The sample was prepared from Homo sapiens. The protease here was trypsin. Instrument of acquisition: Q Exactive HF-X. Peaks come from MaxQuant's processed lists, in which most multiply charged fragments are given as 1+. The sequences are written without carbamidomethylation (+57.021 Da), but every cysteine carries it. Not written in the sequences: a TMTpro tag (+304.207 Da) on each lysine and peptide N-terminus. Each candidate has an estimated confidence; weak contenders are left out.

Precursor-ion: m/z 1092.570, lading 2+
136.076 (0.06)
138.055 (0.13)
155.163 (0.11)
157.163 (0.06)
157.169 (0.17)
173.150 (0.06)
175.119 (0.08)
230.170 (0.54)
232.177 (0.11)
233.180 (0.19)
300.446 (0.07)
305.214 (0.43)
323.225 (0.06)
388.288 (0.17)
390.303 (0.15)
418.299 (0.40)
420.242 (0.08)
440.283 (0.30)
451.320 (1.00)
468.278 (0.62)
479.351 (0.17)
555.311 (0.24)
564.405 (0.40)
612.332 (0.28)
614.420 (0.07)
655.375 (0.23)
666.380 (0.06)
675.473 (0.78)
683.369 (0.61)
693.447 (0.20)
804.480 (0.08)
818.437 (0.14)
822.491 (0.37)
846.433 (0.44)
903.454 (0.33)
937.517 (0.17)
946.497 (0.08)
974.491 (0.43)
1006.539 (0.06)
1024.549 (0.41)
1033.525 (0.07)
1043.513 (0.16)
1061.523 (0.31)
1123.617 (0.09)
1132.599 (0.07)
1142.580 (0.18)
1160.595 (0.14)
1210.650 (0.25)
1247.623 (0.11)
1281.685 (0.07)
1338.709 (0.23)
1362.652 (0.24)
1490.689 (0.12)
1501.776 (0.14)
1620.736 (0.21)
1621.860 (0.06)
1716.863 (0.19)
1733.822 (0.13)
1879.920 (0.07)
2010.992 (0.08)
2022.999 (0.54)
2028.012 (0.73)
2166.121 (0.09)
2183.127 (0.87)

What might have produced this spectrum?
YSGAYGASVSDEELK
How sure: 99%

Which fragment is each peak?
imm Y (136.08) | intact tag (305.21) | a1 (440.28) | y1 (451.32) | b1 (468.28) | b2 (555.31) | y2 (564.41) | b3 (612.33) | a4 (655.38) | b4 (683.37) | y3 (693.45) | y4-H2O (804.48) | a5 (818.44) | y4 (822.49) | b5 (846.43) | b6 (903.45) | y5 (937.52) | a7 (946.50) | b7 (974.49) | y6-H2O (1006.54) | y6 (1024.55) | a8 (1033.53) | b8-H2O (1043.51) | b8 (1061.52) | y7 (1123.62) | a9 (1132.60) | b9-H2O (1142.58) | b9 (1160.60) | y8 (1210.65) | b10 (1247.62) | y9 (1281.69) | y10 (1338.71) | b11 (1362.65) | y11 (1501.78) | b13 (1620.74) | y14 (1716.86) | b14 (1733.82)

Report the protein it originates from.
MICOS complex subunit MIC19 (CHCHD3, Q9NX63), residues 49 to 63.